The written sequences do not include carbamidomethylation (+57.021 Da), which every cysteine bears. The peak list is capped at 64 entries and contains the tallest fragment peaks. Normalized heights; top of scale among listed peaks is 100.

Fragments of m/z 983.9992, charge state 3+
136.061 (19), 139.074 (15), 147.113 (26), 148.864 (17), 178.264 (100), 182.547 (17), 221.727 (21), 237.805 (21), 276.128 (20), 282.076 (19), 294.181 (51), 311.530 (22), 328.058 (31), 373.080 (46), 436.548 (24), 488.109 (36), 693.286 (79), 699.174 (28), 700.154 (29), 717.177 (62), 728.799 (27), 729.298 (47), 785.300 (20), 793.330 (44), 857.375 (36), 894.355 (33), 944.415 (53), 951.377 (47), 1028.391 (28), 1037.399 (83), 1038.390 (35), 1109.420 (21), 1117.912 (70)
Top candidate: CDN(-nh3)DNDCGDNSDEAGCSHSCSSTQFK (0.65); or CDNDN(-nh3)DCGDNSDEAGCSHSCSSTQFK (0.05)
Too few site-determining ions to place the modification firmly.
Measured neutral mass: 2948.976 Da
Ion assignments, assuming the first: 1037.399 (y19++), 693.286 (y12++), 717.177 (b6), 944.415 (y8), 294.181 (y2), 729.298 (y13++ M+1), 951.377 (y17++), 373.080 (b3), 793.330 (y14++), 857.375 (y7), 488.109 (b4), 894.355 (y16++), 700.154 (b6-NH3), 1028.391 (y19-H2O++), 699.174 (b6-H2O), 728.799 (y13++), 147.113 (y1)

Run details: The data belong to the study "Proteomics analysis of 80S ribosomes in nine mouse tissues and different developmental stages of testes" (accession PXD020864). Derived from Mus musculus. Sample conditions: material: liver; time: adult; extract: 80S ribosome (monosome) proteins. Protease used: trypsin. Tandem mass spectra were obtained on Orbitrap Fusion Lumos by means of HCD fragmentation.